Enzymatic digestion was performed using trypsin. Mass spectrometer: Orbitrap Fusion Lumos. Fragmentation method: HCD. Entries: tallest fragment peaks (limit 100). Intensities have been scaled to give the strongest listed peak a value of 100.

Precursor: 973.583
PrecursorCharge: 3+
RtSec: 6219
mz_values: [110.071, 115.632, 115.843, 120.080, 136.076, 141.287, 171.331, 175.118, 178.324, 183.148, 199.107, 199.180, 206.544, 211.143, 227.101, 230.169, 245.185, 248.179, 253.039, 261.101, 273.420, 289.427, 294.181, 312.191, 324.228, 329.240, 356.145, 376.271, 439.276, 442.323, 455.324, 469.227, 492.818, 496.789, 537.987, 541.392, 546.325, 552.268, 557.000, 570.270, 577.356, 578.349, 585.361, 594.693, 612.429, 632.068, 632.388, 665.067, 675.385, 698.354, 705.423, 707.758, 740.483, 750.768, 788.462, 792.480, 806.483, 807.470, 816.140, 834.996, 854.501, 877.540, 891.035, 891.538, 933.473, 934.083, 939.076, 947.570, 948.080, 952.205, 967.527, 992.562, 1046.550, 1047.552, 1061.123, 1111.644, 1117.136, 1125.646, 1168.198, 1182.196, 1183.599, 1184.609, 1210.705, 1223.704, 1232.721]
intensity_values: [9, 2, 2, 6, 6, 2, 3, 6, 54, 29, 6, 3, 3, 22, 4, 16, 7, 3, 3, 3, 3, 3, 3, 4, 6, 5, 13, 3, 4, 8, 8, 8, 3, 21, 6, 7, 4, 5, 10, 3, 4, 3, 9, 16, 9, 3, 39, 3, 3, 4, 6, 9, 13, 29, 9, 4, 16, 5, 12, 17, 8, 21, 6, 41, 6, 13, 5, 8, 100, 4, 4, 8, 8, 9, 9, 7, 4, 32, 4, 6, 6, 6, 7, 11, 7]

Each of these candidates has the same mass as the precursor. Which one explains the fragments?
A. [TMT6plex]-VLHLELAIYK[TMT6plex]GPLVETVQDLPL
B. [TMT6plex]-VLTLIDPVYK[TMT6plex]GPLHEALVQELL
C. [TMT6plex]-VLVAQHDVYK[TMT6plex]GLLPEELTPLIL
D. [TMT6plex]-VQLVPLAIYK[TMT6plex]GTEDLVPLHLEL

Pick C, [TMT6plex]-VLVAQHDVYK[TMT6plex]GLLPEELTPLIL.

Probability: 99%
Ion assignments: imm H 110.07, imm Y 136.08, internal-LP-CO 183.15, internal-TP 199.11, internal-LP 211.14, internal-PE 227.10, whole tag 230.17, y2 245.19, internal-LTP-H2O 294.18, internal-LTP 312.19, internal-LLP 324.23, b1 329.24, internal-PEE 356.15, b6²⁺ 439.28, b2 442.32, y4 455.32, internal-LPEE 469.23, b7²⁺ 496.79, b3 541.39, b8²⁺ 546.33, internal-YK[TMT6plex]G 578.35, b4 612.43, b5 740.48, b10²⁺ 806.48, b11²⁺ 835.00, b6 877.54, b12²⁺ 891.54, b13-H2O²⁺ 939.08, b13²⁺ 948.08, b7 992.56, b15²⁺ 1061.12, b16-NH3²⁺ 1117.14, b16²⁺ 1125.65, b17²⁺ 1182.20, b18-H2O²⁺ 1223.70, b18²⁺ 1232.72